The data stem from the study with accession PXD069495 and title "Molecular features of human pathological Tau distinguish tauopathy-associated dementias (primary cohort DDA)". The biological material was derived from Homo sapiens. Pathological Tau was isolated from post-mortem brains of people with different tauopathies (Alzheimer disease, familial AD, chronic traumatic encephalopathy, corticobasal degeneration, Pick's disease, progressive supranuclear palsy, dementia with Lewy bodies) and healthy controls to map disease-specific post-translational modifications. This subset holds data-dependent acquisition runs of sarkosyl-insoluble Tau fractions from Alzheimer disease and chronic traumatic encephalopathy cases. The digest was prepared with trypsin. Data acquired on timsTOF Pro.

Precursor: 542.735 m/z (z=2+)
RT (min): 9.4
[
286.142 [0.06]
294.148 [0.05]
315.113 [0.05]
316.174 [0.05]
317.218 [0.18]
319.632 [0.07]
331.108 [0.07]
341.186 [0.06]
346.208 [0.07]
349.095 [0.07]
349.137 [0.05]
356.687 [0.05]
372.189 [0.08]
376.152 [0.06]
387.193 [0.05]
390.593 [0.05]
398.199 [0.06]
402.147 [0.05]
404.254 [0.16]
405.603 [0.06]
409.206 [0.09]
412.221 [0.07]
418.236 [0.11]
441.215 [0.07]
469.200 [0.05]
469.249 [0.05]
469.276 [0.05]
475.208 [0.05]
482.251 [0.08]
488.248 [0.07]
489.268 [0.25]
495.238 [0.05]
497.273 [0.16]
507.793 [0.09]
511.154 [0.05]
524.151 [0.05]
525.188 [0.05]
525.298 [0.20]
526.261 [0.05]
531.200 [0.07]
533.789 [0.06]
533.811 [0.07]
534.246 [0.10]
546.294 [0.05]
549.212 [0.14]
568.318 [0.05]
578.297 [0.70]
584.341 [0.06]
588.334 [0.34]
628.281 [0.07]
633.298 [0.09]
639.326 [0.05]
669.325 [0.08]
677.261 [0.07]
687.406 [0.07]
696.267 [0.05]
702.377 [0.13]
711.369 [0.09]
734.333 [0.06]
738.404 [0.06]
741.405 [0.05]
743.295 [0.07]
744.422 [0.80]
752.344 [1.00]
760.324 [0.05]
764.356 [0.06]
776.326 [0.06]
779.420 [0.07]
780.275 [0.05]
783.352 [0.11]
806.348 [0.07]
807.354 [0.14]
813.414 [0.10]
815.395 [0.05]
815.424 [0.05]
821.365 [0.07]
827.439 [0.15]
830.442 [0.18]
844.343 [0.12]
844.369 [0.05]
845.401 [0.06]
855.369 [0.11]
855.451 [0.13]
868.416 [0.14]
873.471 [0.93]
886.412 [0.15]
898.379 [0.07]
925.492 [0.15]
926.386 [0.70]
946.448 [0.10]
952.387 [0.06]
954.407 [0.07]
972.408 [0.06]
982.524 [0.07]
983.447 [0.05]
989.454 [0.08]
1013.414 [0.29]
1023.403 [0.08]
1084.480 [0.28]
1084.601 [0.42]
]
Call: ASC(+71.04)C(+71.04)C(+71.04)SLGK
Confidence in the match: 0.99
Runners-up: none close
Chemical formula: C41H73N13O15S3
Intensity explained: 26%
Bonds covered: 6 of 8
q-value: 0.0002
Protein: Fibrillin-1 (FBN1, P35555)
Protein positions: 1560-1568
Residues whose order the peaks leave open: L7-K9
Peak annotations:
315.113	b3-H2O+
317.218	y3+
404.254	y4+
549.212	internal-C(+71.04)C(+71.04)SL
578.297	y5+
734.333	y6-H2O+
752.344	y6+
926.386	y7+
1013.414	y8+